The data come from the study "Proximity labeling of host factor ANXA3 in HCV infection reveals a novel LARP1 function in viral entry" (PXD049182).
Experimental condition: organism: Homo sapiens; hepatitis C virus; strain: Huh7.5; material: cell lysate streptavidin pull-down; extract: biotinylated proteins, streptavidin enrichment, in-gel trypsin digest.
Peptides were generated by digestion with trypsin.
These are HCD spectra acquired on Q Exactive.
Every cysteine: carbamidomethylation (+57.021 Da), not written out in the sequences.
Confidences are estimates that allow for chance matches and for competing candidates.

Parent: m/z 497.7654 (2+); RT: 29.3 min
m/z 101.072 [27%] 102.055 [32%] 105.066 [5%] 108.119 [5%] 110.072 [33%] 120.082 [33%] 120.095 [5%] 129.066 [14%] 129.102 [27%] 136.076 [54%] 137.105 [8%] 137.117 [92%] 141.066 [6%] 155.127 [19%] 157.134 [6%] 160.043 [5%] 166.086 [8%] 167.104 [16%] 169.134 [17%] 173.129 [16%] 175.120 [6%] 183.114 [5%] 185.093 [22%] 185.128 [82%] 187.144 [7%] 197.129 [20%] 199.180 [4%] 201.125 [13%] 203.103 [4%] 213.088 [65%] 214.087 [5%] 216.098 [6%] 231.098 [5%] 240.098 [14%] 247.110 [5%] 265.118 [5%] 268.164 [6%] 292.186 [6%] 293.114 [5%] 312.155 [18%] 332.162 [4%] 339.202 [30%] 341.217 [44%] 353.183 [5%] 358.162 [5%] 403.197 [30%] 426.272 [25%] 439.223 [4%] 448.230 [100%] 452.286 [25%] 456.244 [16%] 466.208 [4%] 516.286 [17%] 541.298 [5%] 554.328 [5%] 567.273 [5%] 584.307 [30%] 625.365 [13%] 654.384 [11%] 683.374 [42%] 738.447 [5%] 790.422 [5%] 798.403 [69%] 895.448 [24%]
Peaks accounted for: imm Q = 101.072, a2 = 169.134, y1 = 185.128, b2 = 197.129, b3 = 312.155, y3 = 341.217, y4-NH3 = 439.223, y8(2+) = 448.230, y4 = 456.244, y5-NH3 = 567.273, y5 = 584.307, y6 = 683.374, y7 = 798.403, y8 = 895.448
Leading candidate: VPDVQDGVR(+10)
Probability correct: 0.99
Modified residues: a heavy SILAC label on R9 | Molecular formula: C35[13C]6H69N9[15N]4O15 | Matched intensity: 40% | Bonds covered: 7 of 8 | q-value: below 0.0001 | Source protein: Plectin (PLEC, Q15149) | Precursor neutral mass: 993.516 Da